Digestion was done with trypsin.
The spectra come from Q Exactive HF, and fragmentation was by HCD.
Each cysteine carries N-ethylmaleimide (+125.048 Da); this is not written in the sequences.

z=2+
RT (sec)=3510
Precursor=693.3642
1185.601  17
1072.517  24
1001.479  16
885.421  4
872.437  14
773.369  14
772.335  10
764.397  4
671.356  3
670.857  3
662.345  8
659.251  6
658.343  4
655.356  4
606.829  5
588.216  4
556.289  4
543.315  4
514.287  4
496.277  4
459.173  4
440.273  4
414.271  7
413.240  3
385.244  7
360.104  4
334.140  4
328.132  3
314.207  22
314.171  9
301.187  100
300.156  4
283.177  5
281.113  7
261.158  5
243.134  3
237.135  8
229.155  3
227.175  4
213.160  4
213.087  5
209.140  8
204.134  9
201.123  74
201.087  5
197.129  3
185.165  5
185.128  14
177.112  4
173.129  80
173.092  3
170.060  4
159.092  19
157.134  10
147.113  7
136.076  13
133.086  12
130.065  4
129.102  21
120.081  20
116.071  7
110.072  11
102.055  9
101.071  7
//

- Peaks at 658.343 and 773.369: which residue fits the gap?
  Between the peaks lies a gap of 115.026, matching aspartate (D), for which the residue mass is 115.027.

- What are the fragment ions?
  147.113 -> y1 +K; 204.134 -> y2 +G; 301.187 -> y3 +P; 414.271 -> y4 +I; 543.315 -> y5 +E; 658.343 -> y6 +D; 773.369 -> y7 +D; 872.437 -> y8 +V; 1001.479 -> y9 +E; 1072.517 -> y10 +A; 1185.601 -> y11 +L; 201.123 -> b2 +TV; 314.207 -> b3 +L; 385.244 -> b4 +A; 514.287 -> b5 +E; 129.102 -> y1-H2O; 283.177 -> y3-H2O; 496.277 -> b5-H2O; 173.129 -> a2; 157.134 -> int. LA-CO; 173.092 -> int. AE-CO; 185.128 -> int. LA; 185.165 -> int. VL-CO; 201.087 -> int. AE; 213.160 -> int. VL; 243.134 -> int. EI; 300.156 -> int. AEV; 314.171 -> int. LAE; 360.104 -> int. DDE; 413.240 -> int. VLAE; 459.173 -> int. EVDD; 102.055 -> E immonium

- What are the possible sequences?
  TVLAEVDDEIPGK
Confidence: very strong

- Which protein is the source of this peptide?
  AT hook Transcription Factor family (attf-2, O17406), residues 285 to 297.

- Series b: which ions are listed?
  b2, b3, b4 and b5.

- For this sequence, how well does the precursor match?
  The calculated m/z equals 693.3616; accordingly, the error equals +3.8 ppm.